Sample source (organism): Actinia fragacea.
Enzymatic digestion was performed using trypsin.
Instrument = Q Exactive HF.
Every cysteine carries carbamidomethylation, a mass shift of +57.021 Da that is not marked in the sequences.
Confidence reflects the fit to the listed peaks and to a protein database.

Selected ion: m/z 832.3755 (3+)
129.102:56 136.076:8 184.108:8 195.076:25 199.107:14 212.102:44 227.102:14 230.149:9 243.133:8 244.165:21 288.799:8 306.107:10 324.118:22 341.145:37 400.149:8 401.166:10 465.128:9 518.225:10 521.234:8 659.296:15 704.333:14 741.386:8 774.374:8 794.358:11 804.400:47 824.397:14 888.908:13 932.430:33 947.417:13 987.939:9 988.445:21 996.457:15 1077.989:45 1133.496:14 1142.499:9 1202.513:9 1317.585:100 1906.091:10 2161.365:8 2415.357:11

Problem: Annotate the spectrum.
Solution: 244.165 (y(2) +PK), 704.333 (y(6)), 947.417 (y(8) +NE), 1133.496 (y(9) +W), 1317.585 (y(11) +PS), 659.296 (y(11)²⁺), 824.397 (y(14)²⁺ +TTK), 888.908 (y(15)²⁺ +E), 932.430 (y(16)²⁺ +S), 996.457 (y(17)²⁺ +Q), 1077.989 (y(18)²⁺ +Y), 1142.499 (y(19)²⁺ +E), 794.358 (y(20)³⁺ +P), 212.102 (b(2) +NP), 341.145 (b(3) +E), 129.102 (y(1)-H2O), 1202.513 (y(10)-H2O), 987.939 (y(17)-NH3²⁺), 195.076 (b(2)-NH3), 324.118 (b(3)-NH3), 184.108 (a(2)), 199.107 (PE-CO internal), 227.102 (PE internal), 230.149 (TK internal), 518.225 (PEYQ internal), 136.076 (Y immonium)

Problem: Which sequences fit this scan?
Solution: NPEYQSETTKPSWNEMTNNPK, 99%